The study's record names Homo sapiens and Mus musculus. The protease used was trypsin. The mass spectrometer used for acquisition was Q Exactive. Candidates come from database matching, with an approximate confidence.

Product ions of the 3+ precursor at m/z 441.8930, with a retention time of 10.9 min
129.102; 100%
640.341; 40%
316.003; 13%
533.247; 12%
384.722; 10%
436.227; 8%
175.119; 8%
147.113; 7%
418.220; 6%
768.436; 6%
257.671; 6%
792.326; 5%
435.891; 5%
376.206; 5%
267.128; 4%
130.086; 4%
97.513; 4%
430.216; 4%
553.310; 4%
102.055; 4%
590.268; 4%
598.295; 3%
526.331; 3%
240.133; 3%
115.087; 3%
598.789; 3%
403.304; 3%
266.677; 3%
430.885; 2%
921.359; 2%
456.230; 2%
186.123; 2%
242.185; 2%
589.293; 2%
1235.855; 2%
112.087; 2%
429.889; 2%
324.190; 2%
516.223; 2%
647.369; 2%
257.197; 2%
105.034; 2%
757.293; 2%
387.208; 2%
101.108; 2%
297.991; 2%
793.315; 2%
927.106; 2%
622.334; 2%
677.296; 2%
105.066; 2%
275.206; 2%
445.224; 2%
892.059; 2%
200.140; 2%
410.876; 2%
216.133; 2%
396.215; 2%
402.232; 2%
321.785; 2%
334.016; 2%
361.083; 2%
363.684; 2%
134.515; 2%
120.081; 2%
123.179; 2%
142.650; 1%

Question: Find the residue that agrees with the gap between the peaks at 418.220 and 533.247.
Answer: Gap: 115.027 | Match: aspartate (D) | Residue mass: 115.027

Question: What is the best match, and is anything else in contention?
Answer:
1. RFNDGSDEKKK (0.99)

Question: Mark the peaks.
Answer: 101.108 immonium K; 102.055 immonium E; 112.087 immonium R-NH3; 120.081 immonium F; 129.102 y1-H2O; 130.086 y1-NH3; 147.113 y1; 257.197 y2-H2O; 257.671 y4-H2O^2; 266.677 y4^2; 267.128 b4^2; 275.206 y2; 324.190 y5^2; 387.208 y7-H2O^2; 396.215 y7^2; 403.304 y3; 418.220 b3; 435.891 p-H2O^3; 436.227 p-H2O^3+i; 445.224 y8-NH3^2; 516.223 b4-NH3; 533.247 b4; 589.293 b10^2; 590.268 b5; 647.369 y5; 677.296 b6; 792.326 b7; 921.359 b8

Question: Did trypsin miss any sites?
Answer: 3 skipped, after R1, K9 and K10.

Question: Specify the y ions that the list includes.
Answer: y1, y2, y3, y4, y5 and y7.